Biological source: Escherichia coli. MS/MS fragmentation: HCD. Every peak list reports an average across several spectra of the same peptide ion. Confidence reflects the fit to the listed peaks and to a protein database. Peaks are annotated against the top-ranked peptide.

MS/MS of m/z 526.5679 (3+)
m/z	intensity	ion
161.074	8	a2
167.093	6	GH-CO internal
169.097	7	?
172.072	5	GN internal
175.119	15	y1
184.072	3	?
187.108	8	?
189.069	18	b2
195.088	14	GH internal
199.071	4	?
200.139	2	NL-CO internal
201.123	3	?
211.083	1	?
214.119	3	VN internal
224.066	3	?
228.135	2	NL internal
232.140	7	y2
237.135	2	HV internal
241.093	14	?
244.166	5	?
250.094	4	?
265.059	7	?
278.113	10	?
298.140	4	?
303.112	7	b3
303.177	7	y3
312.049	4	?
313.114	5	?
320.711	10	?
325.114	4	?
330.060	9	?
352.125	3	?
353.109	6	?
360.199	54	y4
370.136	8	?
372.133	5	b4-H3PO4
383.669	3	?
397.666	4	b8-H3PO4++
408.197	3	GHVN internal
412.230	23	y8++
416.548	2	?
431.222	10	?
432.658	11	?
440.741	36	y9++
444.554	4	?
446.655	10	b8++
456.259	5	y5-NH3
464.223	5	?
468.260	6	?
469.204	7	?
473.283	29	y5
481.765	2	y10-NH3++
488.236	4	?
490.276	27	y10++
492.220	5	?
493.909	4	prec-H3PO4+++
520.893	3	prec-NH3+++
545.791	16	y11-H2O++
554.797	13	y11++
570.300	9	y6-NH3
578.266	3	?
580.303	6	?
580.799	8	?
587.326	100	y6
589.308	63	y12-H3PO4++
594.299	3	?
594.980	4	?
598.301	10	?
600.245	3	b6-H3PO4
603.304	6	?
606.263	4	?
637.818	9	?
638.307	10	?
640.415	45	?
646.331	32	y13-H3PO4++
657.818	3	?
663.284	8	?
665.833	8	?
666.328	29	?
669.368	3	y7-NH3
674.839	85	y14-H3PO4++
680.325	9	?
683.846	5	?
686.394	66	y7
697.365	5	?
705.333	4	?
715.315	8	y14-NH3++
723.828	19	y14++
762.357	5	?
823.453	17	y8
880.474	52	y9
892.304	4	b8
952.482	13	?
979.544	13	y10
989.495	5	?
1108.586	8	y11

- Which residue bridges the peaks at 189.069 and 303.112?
  For a gap of 114.043, the match is asparagine (N), with residue mass 114.043.

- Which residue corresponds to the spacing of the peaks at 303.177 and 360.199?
  The gap comes to 57.022. The residue that fits is glycine (G), residue mass 57.021.

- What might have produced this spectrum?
  * MGNS(ph)EVGHVNLGAGR (secure, 99%)